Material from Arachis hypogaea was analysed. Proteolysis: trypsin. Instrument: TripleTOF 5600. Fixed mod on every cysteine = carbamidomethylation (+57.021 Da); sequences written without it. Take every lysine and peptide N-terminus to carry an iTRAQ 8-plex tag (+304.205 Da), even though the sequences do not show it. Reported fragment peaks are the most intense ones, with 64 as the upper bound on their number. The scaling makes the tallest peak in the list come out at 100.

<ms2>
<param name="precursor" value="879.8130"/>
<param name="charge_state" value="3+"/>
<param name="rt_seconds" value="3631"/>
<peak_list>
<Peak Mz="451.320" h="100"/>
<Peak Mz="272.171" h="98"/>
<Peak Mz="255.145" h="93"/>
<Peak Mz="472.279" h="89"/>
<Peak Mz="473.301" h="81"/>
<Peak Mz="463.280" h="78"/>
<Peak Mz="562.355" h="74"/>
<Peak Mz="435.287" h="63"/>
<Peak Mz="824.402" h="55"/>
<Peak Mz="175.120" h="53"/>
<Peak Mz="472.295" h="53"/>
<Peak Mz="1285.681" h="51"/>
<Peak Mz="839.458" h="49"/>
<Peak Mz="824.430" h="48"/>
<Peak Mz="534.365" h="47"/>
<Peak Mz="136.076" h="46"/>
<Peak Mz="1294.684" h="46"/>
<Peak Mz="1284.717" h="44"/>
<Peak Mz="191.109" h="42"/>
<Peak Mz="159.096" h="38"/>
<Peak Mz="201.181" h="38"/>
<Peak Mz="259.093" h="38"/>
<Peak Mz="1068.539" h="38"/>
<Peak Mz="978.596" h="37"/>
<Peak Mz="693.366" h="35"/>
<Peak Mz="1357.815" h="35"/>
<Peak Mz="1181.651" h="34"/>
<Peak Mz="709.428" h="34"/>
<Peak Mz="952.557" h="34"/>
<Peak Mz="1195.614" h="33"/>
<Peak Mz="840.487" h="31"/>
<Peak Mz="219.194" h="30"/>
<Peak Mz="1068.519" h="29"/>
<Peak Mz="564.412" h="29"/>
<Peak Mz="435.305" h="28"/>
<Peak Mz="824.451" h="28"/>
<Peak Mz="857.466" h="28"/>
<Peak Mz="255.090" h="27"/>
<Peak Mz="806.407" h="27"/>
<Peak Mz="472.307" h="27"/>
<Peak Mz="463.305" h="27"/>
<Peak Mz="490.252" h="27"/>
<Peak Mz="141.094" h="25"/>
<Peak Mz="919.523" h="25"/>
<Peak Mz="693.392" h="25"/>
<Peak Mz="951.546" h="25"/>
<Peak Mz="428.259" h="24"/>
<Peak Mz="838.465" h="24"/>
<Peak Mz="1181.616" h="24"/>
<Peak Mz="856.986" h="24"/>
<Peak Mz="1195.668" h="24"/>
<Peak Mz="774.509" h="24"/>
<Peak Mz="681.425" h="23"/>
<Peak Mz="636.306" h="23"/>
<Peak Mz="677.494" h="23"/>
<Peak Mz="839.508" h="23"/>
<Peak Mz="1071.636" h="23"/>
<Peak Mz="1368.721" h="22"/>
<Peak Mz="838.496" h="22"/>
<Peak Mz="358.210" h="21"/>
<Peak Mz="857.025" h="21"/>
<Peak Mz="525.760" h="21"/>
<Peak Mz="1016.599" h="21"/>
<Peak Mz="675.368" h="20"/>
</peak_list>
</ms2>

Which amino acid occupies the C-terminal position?
K (lysine).

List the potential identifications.
TGETMPFIYDTVWDLIK
Confidence in the match: secure, 99%

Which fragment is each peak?
451.320 y1+
564.412 y2+
677.494 y3+
978.596 y5+
463.280 b2+
693.366 b4+
824.402 b5+
1068.539 b7+
1181.616 b8+
774.509 y4-H2O+
675.368 b4-H2O+
806.407 b5-H2O+
435.287 a2+
636.306 internal-PFIYD
136.076 imm Y